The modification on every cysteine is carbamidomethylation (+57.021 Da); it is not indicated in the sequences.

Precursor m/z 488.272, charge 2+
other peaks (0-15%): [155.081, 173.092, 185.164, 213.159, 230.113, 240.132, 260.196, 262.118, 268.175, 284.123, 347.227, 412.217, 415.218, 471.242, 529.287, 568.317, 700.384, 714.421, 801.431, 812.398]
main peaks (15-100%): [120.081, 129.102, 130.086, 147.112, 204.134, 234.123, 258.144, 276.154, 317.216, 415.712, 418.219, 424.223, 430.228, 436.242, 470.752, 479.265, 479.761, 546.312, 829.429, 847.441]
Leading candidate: NFRKPGEK
Confidence: 99%
Formula: C43H70N14O12 | Monoisotopic mass: 974.5298 Da | Backbone bonds with an ion: 5 of 7 | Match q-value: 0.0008 | Order not fixed by the main ion series: N1-F2, P5-G6
Fragment annotation:
* 129.10 = y1-H2O
* 479.76 = precursor-NH3++
* 147.11 = y1
* 479.27 = precursor-H2O++
* 130.09 = y1-NH3
* 829.43 = b7
* 546.31 = b4
* 430.23 = y4
* 258.14 = y2-H2O
* 234.12 = a2
* 276.15 = y2
* 120.08 = imm F
* 418.22 = b3
* 801.43 = a7
* 700.38 = b6
* 284.12 = PGE internal
* 812.40 = b7-NH3
* 415.22 = b7++
* 714.42 = y6
* 412.22 = y4-H2O
* 529.29 = b4-NH3
* 155.08 = PG internal
* 262.12 = b2

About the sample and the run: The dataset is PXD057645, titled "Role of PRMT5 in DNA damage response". The sample was sourced from Homo sapiens. The protein sample was treated with trypsin for digestion. Instrument = Orbitrap Exploris 240; fragmentation = HCD.